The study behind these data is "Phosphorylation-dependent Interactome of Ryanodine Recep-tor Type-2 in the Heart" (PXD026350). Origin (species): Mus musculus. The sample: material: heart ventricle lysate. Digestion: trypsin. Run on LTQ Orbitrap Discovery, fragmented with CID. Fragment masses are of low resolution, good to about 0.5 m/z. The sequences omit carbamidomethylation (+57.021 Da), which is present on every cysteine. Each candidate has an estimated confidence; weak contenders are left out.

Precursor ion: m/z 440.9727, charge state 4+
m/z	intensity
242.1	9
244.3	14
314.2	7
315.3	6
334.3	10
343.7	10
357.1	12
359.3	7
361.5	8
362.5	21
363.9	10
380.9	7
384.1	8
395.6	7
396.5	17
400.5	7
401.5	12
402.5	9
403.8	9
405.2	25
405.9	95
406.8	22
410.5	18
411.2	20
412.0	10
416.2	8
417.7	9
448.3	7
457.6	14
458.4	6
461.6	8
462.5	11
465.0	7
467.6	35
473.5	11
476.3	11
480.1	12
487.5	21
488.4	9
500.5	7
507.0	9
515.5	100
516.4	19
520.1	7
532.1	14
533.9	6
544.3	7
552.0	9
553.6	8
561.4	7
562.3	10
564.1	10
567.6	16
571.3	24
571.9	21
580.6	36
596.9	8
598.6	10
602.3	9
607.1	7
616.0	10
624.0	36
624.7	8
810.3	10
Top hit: ASRSLSEGYPTAQHEK
Conf.: very strong, 99%
Mods: none
Molecular formula: C74H117N23O27
Bonds covered: 4 of 15
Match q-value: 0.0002
Species: Mus musculus
Stretches of unproven order: A1-L5, E7-G8, P10-K16
Fragment ions: y7 = 810.3, y7++ = 405.9, y8++ = 487.5, y10++ = 580.6, y11++ = 624.0, b6 = 602.3, b9++ = 476.3, y9++ or b5 = 515.5